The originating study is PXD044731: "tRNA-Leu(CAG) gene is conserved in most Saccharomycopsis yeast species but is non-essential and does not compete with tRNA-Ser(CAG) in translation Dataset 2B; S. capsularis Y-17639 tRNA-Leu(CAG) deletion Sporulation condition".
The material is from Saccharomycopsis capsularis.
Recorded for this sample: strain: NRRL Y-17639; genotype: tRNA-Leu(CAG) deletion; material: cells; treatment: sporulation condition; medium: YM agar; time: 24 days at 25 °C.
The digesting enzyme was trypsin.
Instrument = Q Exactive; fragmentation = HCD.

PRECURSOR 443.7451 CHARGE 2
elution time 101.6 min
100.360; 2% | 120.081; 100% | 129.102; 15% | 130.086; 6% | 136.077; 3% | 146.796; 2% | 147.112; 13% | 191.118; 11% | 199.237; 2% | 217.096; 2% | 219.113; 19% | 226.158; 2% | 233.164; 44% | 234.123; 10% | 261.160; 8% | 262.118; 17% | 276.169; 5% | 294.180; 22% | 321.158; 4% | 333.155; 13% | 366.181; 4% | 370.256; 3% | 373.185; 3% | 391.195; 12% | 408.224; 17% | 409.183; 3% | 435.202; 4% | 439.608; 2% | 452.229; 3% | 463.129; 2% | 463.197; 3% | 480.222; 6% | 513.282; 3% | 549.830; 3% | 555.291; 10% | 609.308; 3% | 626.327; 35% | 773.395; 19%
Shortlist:
1) IFAFNFK [0.99]
Molecular formula: C46H63N9O9
Calculated monoisotopic mass: 885.4749 Da
Cleavages seen: 6 of 6
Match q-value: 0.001
Order not shown by the fragments: none
Labelled peaks: F immonium (120.08); y1-H2O (129.10); y1-NH3 (130.09); y1 (147.11); int. FA-CO (191.12); int. FA (219.11); a2 (233.16); int. FN-CO (234.12); b2 (261.16); int. FN (262.12); y2-H2O (276.17); y2 (294.18); int. AFN (333.16); int. FAF (366.18); y3-NH3 (391.20); y3 (408.22); int. FNF (409.18); int. FAFN (480.22); y4 (555.29); y5 (626.33); y6 (773.40)